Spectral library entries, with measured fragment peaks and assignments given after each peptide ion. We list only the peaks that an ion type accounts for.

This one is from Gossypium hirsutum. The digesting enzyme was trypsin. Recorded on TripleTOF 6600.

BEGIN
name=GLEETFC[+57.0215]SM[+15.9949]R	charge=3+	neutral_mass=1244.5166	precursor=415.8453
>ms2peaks
120.082	9296 = Imm-F
133.044	1935 = Imm-C(cam)
143.120	6254 = a_2
171.113	3376 = b_2
259.094	1102 = internal EE
300.161	543 = b_3
409.183	8510 = y_3
502.248	540 = a_5
505.215	976 = y_4-CH4SO
512.241	1277 = b_5-H2O
530.242	2381 = b_5
569.216	9999 = y_4
649.312	1050 = a_6
677.308	1002 = b_6
837.340	802 = b_7
1057.410	778 = y_8-H2O
1075.427	767 = y_8
1245.513	7294 = precursor
END
Match confidence: 95%